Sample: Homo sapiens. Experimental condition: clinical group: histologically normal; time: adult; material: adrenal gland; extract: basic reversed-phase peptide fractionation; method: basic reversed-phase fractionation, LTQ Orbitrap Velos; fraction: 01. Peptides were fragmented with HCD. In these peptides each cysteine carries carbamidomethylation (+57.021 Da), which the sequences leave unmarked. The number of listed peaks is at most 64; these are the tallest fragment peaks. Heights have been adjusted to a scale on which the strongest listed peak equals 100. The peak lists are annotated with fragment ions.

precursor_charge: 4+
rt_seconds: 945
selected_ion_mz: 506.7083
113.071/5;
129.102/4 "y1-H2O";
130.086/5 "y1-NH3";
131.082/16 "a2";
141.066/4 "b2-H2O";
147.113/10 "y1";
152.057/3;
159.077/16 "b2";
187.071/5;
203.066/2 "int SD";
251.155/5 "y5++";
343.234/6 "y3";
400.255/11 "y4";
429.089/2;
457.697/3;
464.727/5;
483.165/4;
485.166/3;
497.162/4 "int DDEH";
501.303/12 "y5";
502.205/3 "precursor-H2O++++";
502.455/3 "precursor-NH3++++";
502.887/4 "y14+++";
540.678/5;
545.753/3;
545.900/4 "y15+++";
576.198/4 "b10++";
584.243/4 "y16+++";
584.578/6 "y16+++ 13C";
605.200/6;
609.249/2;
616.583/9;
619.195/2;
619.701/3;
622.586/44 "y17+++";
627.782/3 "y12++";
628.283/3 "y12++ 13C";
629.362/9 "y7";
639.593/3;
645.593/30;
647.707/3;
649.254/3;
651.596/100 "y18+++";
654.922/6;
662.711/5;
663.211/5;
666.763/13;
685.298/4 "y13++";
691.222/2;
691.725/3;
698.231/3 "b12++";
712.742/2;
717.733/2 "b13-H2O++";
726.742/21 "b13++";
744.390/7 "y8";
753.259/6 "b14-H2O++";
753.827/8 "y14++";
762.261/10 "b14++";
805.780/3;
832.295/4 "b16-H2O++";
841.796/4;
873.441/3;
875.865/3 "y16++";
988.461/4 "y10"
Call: ASDDEHDEHDEN[+0.9840]GATGPVK [99%]
Elemental formula: C80H118N24O38
Matched intensity: 71%
Bond coverage: 16 of 18
From protein: Lupus La protein (SSB, P05455)
Position in protein: 365-383
Protein's organism: Homo sapiens
Precursor neutral mass: 2022.804 Da
Order taken from the database: E8-H9, P17-V18